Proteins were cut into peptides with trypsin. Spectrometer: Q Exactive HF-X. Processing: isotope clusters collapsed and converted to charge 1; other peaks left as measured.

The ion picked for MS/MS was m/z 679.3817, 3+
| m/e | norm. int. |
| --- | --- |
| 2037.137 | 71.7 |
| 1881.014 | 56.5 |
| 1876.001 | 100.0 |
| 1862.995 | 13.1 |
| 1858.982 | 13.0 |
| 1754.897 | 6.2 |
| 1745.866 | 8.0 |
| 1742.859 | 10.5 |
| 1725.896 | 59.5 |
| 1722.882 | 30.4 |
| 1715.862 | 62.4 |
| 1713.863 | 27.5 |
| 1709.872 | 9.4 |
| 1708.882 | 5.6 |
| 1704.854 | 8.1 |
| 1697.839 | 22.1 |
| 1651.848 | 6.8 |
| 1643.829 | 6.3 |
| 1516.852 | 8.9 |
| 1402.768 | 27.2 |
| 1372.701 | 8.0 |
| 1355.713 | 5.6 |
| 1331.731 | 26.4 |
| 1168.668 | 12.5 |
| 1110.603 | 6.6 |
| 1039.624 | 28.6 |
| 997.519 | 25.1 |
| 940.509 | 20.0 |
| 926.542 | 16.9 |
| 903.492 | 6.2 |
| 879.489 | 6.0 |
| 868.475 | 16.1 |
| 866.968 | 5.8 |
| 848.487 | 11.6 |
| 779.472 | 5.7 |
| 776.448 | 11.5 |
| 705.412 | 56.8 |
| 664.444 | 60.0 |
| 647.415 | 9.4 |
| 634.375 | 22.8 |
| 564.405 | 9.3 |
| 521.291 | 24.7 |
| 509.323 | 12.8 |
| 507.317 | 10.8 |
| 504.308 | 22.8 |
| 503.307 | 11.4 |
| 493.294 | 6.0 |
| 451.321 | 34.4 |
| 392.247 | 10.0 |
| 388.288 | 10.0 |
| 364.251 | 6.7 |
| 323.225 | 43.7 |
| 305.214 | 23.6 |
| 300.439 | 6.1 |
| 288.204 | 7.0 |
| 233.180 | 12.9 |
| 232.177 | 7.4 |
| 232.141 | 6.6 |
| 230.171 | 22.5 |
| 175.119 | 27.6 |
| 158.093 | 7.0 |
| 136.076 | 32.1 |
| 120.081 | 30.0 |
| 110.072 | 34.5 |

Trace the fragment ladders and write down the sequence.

A precursor at m/z 679.3817 with charge 3+ means a neutral mass of 2035.123 Da.

y ladder as read from the C-terminus, with water plus a proton (19.018) as the base:
y1 175.119: +156.101 = R
y2 232.141: +57.022 = G
y3 664.444: +432.303 = K(+304.21)
y4 779.472: +115.028 = D
y5 926.542: +147.070 = F
y6 1039.624: +113.082 = L/I
y7 1168.668: +129.044 = E
y8 1331.731: +163.063 = Y
y9 1402.768: +71.037 = A
MH+ exceeds the last y ion by 633.36, corresponding to a gap of unknown composition

b series | from N-terminus | start H+ (1.007):
b1 392.247: +391.240 = S with the terminal +304.21
b2 521.291: +129.044 = E
b3 634.375: +113.084 = L/I
b4 705.412: +71.037 = A
b5 868.475: +163.063 = Y
b6 997.519: +129.044 = E
b7 1110.603: +113.084 = L/I
b9 1372.701: +262.098 = a gap that fits D + F, or M + M (order open)
Mass difference, last b ion to MH+ minus H2O: 645.42 = a gap of unknown composition

matched_peptide = [TMTpro]-SELAYEIFDK[TMTpro]GR; calculated_mass = 2035.124 Da. These steps cannot tell L from I.

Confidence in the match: very strong, 99%
Assigned peaks:
120.081  imm(F)
136.076  imm(Y)
158.093  y1-17
175.119  y1
232.141  y2
305.214  tag ion
364.251  a1
392.247  b1
493.294  a2
521.291  b2
634.375  b3
647.415  y3-17
664.444  y3
705.412  b4
779.472  y4
868.475  b5
926.542  y5
997.519  b6
1039.624  y6
1110.603  b7
1168.668  y7
1331.731  y8
1372.701  b9
1402.768  y9